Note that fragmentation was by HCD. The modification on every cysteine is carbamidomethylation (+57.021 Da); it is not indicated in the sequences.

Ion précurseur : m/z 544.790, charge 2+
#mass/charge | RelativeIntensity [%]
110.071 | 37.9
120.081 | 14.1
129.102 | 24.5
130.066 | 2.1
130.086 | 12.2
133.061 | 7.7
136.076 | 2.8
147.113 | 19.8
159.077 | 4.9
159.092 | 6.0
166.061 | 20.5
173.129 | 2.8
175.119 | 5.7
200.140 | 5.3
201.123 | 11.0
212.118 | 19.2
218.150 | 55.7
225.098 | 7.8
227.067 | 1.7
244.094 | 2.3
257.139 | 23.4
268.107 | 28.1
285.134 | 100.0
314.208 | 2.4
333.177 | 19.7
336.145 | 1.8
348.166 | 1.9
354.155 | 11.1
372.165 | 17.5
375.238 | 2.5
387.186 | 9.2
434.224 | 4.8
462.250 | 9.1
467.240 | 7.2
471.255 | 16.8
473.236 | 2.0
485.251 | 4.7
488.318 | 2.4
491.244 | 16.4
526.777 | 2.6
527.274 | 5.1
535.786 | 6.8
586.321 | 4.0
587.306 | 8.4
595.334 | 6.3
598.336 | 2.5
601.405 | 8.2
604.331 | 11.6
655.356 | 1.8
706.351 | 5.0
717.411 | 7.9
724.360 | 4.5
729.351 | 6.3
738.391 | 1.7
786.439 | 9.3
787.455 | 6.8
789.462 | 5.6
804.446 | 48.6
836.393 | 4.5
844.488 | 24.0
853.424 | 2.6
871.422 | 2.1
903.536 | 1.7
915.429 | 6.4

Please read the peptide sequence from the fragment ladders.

The precursor at m/z 544.790 with charge 2+ has a neutral mass of 1087.565 Da.

The y ladder begins at 19.018 (water plus a proton) and is read from the C-terminus:
y1 147.113: +128.095 = K
y2 218.150: +71.037 = A
y3 333.177: +115.027 = maybe D
y4 434.224: +101.047 = T
y5 491.244: +57.020 = G
y6 604.331: +113.087 = L/I
y7 717.411: +113.080 = L/I
y8 804.446: +87.035 = S
What is left from the last y ion to MH+: 284.13 = maybe F + H; order not shown

Reading the b ions from the N-terminus, with a proton (1.007) as the start:
b2 285.134: +284.127 = maybe F + H; order not shown
b3 372.165: +87.031 = S
b4 485.251: +113.086 = L/I
b5 598.336: +113.085 = L/I
b6 655.356: +57.020 = G
b8 871.422: +216.066 = maybe D + T, or E + S; order not shown
Remainder from the last b ion to MH+ minus water: 199.14 = maybe A + K; order not shown

The steps fix [284.127 Da]SLLGT[115.027 Da]AK, where a mass stands for residues that they leave open. Leu and Ile weigh the same, so both are written L.

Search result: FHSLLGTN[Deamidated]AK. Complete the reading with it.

The gap of 284.127 is FH, calculated 284.127.
The gap of 115.027 is N[Deamidated], calculated 115.027.
Calculated mass 1087.566 Da; observed 1087.565 Da.

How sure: 0.99
What each peak is:
| m/z | ion |
|---|---|
| 110.071 | imm(H) |
| 120.081 | imm(F) |
| 129.102 | y1-H2O |
| 130.086 | y1-NH3 |
| 147.113 | y1 |
| 159.077 | int(GT) |
| 200.140 | y2-H2O |
| 201.123 | y2-NH3 |
| 218.150 | y2 |
| 225.098 | int(HS) |
| 257.139 | a2 |
| 285.134 | b2 |
| 314.208 | int(SLL) |
| 333.177 | y3 |
| 354.155 | b3-H2O |
| 372.165 | b3 |
| 387.186 | int(LGTN[Deamidated]) |
| 434.224 | y4 |
| 462.250 | y9-H2O^2+ |
| 467.240 | b4-H2O |
| 471.255 | y9^2+ |
| 473.236 | y5-H2O |
| 485.251 | b4 |
| 491.244 | y5 |
| 535.786 | precursor-H2O^2+ |
| 586.321 | y6-H2O |
| 587.306 | y6-NH3 |
| 598.336 | b5 |
| 604.331 | y6 |
| 655.356 | b6 |
| 717.411 | y7 |
| 738.391 | b7-H2O |
| 786.439 | y8-H2O |
| 804.446 | y8 |
| 853.424 | b8-H2O |
| 871.422 | b8 |